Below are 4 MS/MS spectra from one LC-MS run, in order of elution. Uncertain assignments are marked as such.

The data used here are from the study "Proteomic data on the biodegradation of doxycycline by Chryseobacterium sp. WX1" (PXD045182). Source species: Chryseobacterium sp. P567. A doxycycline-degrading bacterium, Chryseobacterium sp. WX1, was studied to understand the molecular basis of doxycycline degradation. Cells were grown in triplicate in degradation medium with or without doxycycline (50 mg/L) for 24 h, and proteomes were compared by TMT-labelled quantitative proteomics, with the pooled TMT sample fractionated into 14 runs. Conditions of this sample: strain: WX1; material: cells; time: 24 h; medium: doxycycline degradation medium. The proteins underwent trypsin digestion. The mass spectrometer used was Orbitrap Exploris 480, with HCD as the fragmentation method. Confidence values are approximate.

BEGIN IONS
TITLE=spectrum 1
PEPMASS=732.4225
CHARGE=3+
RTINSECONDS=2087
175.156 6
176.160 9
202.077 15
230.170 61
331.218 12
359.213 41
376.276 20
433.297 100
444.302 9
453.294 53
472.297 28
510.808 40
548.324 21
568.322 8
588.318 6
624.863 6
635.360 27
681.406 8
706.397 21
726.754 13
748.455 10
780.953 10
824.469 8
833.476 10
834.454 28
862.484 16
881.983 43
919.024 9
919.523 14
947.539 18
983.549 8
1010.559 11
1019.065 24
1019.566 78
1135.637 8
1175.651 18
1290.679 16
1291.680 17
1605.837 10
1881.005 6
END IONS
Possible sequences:
1) [TMT6plex]-EIYAQLIDDK[TMT6plex]N[Deamidated]GK[TMT6plex] [firm]
PTMs: a TMT 6/10/11-plex tag on the N-terminus, a TMT 6/10/11-plex tag on K10, deamidation on N11 and a TMT 6/10/11-plex tag on K13; Monoisotopic mass: 2194.2454 Da; Matched intensity: 78%
Fragment matches: intact tag = 230.17; a1 = 331.22; b1 = 359.21; y1 = 376.28; y2 = 433.30; a2 = 444.30; y4²⁺ = 453.29; b2 = 472.30; y5²⁺ = 510.81; y3 = 548.32; y6²⁺ = 568.32; int. DDK[TMT6plex] = 588.32; y7²⁺ = 624.86; b3 = 635.36; y8²⁺ = 681.41; b4 = 706.40; parent-NH3³⁺ = 726.75; y10²⁺ = 780.95; b10²⁺ = 824.47; b5 = 834.45; y11²⁺ = 862.48; b11²⁺ = 881.98; y12²⁺ = 919.02; y12²⁺ iso1 = 919.52; b6 = 947.54; y6 = 1135.64; b8 = 1175.65; b9 = 1290.68; b9 iso1 = 1291.68

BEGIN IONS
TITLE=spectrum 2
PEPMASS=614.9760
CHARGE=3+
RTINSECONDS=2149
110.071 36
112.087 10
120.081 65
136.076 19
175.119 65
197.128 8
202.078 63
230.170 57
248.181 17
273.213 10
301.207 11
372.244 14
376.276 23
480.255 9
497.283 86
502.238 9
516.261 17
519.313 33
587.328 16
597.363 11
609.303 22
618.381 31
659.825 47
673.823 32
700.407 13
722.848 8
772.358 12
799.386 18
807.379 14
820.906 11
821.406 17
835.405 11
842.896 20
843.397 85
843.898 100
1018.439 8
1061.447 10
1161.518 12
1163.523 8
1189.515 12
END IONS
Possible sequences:
1) [TMT6plex]-AAFVFGQMNEPPGAR, carrying a sodium ion in place of a proton (+21.982 Da) at an undetermined site [tentative]
Fragment matches: imm(R-NH3) = 112.09; imm(F) = 120.08; y1 = 175.12; intact tag = 230.17; a1 = 273.21; b1 = 301.21; b2 = 372.24; y5-NH3 = 480.26; y5 = 497.28; b3 = 519.31; parent-NH3³⁺ = 609.30; b4 = 618.38; y10-NH3 = 1061.45

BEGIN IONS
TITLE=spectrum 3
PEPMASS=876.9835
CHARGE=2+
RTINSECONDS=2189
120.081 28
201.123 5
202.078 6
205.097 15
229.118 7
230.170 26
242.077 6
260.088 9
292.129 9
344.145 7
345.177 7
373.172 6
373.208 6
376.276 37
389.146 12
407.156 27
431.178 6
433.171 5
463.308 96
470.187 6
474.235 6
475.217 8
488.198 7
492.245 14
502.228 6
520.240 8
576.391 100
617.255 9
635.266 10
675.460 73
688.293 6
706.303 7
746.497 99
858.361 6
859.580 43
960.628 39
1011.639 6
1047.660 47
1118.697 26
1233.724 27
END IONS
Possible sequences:
1) FGSDLDASTLAVISK[TMT6plex] [firm]
PTMs: a TMT 6/10/11-plex tag on K15; Monoisotopic mass: 1751.9508 Da; Matched intensity: 93%
Fragment matches: imm(F) = 120.08; int. IS = 201.12; b2 = 205.10; int. DL = 229.12; intact tag = 230.17; int. GSD-H2O = 242.08; int. GSD = 260.09; b3 = 292.13; int. DLD = 344.15; int. GSDL = 373.17; int. ASTL = 373.21; y1 = 376.28; b4-H2O = 389.15; b4 = 407.16; int. SDLD = 431.18; y2 = 463.31; a5 = 492.25; b5-H2O = 502.23; b5 = 520.24; y3 = 576.39; b6-H2O = 617.26; b6 = 635.27; y4 = 675.46; b7-H2O = 688.29; b7 = 706.30; y5 = 746.50; y6 = 859.58; y7 = 960.63; y8 = 1047.66; y9 = 1118.70; y10 = 1233.72

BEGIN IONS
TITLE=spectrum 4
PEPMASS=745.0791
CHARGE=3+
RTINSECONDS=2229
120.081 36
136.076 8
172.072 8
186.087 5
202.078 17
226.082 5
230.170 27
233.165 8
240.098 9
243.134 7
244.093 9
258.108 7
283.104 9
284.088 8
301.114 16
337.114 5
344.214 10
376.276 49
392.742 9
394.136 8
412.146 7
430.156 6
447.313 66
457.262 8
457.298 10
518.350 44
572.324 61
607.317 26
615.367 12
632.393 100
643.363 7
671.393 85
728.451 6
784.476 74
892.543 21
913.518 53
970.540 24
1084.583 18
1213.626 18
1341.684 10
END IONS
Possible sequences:
1) [TMT6plex]-NIDVLEGNEQFINAAK[TMT6plex] [firm]
PTMs: a TMT 6/10/11-plex tag on the N-terminus and a TMT 6/10/11-plex tag on K16; Monoisotopic mass: 2232.2156 Da; Matched intensity: 88%; Peptide ends: one end was not made by the enzyme
Fragment matches: imm(F) = 120.08; int. GN = 172.07; int. NA = 186.09; int. NE-H2O = 226.08; intact tag = 230.17; int. EQ-H2O = 240.10; int. LE = 243.13; int. NE = 244.09; int. EQ = 258.11; int. EGN-H2O = 283.10; int. EGN = 301.11; b1 = 344.21; y1 = 376.28; int. EGNE = 430.16; y2 = 447.31; b2 = 457.30; y3 = 518.35; b3 = 572.32; y4-NH3 = 615.37; y4 = 632.39; b4 = 671.39; y5-NH3 = 728.45; b5 = 784.48; y6 = 892.54; b6 = 913.52; b7 = 970.54; b8 = 1084.58; b9 = 1213.63; b10 = 1341.68